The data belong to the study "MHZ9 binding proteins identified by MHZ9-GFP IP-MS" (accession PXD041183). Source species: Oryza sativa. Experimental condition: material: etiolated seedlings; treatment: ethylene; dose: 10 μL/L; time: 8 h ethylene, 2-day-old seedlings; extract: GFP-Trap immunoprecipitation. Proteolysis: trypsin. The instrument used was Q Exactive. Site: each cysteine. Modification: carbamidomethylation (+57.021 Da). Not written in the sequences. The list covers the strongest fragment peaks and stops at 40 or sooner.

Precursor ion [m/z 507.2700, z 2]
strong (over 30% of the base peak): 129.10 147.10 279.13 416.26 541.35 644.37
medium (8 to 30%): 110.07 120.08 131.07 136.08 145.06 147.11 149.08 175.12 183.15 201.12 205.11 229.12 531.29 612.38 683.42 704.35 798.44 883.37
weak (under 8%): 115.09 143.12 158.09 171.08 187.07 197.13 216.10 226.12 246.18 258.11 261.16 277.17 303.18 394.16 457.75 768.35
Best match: SGADAAPGVIR
How sure: 99%
PTMs: none | Calculated mass: 1012.5302 Da | Cleavages seen: 6 of 10 | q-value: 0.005 | Order taken from the database: S1-G2, P7-I10
Interpreted peaks: y1 = 175.12; y5 = 541.35; y6 = 612.38; y7 = 683.42; y8 = 798.44; b2 = 145.06; b3 = 216.10; y1-17 = 158.09